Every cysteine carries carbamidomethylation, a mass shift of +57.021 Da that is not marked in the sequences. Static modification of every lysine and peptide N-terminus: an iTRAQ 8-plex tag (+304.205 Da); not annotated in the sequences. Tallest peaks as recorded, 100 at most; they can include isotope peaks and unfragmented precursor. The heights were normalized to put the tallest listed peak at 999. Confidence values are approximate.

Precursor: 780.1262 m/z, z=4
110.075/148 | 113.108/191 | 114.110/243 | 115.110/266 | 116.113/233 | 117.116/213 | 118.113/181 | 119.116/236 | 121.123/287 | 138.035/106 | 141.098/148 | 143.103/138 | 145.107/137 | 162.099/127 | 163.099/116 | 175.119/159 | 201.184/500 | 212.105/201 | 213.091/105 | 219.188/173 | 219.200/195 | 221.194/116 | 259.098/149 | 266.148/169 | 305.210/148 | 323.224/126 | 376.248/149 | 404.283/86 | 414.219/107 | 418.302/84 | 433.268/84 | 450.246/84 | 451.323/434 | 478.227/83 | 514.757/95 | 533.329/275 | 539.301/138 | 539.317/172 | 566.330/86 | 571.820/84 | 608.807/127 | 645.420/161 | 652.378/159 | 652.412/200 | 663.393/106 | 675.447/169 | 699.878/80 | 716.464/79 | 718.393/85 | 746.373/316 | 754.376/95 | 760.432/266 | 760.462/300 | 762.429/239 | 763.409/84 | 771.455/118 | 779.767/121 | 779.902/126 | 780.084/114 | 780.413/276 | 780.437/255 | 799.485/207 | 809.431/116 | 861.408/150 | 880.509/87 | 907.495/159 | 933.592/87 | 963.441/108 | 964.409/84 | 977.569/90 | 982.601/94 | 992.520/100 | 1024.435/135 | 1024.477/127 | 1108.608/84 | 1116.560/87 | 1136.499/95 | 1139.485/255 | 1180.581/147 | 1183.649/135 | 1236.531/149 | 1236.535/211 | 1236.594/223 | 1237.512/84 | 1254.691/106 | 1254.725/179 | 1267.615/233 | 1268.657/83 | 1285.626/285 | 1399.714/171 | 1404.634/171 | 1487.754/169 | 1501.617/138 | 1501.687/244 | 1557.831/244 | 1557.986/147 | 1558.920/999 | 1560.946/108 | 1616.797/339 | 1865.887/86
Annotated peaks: 175.119 (y1+), 746.373 (y6+), 861.408 (y7+), 1024.477 (y8+), 1139.485 (y9+), 1236.535 (y10+), 1404.634 (y12+), 1501.687 (y13+), 418.302 (b1+), 533.329 (b2+), 762.429 (b4+), 450.246 (b5++), 608.807 (b8++), 1487.754 (b11+), 1616.797 (b12+), 1285.626 (b9-H2O+), 1399.714 (b10-NH3+), 266.148 (int. PPA), 478.227 (int. PPAPD), 113.108 (reporter), 114.110 (reporter), 115.110 (reporter), 116.113 (reporter), 117.116 (reporter), 118.113 (reporter), 119.116 (reporter)
Candidates, best first:
1. IDTQHESTSLAEPPAPDYDLEEEAR (99%)
Mods: only the fixed ones
Elemental formula: C126[13C]7H205N34[15N]O51
Calculated mass: 3116.4729 Da
Error: +0.9 ppm
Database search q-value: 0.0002
Residues whose order the peaks leave open: T3-Q4, E6-T8, S9-A11, P14-A15, L20-A24

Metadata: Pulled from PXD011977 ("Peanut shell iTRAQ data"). Sample organism: Arachis hypogaea. Experimental condition: run type: fraction series; material: shell; extract: high-pH reversed-phase peptide fraction; itraq channels: mixed treatment conditions. Proteins were subjected to digestion with trypsin. What were the spectra measured on? TripleTOF 5600.